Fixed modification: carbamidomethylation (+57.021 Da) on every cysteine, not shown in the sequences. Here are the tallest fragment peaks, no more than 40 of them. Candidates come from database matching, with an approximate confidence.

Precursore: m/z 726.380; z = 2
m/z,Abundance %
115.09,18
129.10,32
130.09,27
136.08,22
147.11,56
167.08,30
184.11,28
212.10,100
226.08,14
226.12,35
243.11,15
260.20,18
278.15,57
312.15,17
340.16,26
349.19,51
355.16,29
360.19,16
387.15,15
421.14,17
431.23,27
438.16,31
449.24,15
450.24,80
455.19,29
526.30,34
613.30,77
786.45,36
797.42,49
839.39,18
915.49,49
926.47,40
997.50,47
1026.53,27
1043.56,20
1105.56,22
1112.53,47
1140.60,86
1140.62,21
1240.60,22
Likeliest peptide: [Gln->pyro-Glu]-QISPQEFIHELK
Assignment confidence: 99%
Chemical formula: C67H102N16O20; Calculated monoisotopic mass: 1450.7456 Da; Matched intensity: 32%; Bonds covered: 6 of 11; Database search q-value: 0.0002; Order not shown by the fragments: Q1-S3, P4-Q5, F7-I8, H9-E10
Marked peaks: [(1140.60, "y_9"), (147.11, "y_1"), (915.49, "y_7"), (926.47, "b_8"), (786.45, "y_6"), (526.30, "y_4"), (129.10, "y_1-H2O"), (355.16, "int. PQE"), (1026.53, "y_8-NH3"), (130.09, "y_1-NH3"), (260.20, "y_2"), (312.15, "b_3")]

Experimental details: The digest was prepared with trypsin. The experiment used Orbitrap Fusion Lumos as its mass spectrometer.